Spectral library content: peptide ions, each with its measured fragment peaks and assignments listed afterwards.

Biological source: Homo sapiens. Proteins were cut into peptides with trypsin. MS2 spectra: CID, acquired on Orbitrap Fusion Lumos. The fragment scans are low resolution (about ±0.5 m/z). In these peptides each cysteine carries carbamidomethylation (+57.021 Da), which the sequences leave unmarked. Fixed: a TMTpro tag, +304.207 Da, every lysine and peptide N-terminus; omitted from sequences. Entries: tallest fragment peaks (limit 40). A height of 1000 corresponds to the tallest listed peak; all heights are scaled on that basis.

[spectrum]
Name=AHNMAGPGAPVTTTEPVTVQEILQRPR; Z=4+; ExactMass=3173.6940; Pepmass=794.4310
#Mass;I(rel);Ion
314.10;74;b3++
314.85;14;
376.25;18;
379.74;73;b4++
415.25;84;b5++
443.83;125;b6++
506.71;35;
511.83;44;
513.18;32;b2+
520.98;219;b8++
542.24;78;
547.43;20;
556.39;306;y4+ or b9++
683.19;15;
688.92;66;
712.72;15;
758.24;17;
764.01;208;y21+++
782.79;66;
785.94;20;
829.32;43;b5+
833.28;17;
875.48;19;
884.13;24;y15++
886.34;63;b6+
887.36;23;b6+ 13C
934.64;93;y16++
984.50;16;
1007.45;20;
1032.88;1000;y18++
1068.01;26;y19++
1068.82;39;
1096.68;23;y20++
1111.47;28;b9+
1112.47;17;b9+ 13C
1113.43;20;
1145.10;77;y21++
1145.85;78;
1174.09;190;y22++
1209.55;125;y23++
Probability: 99%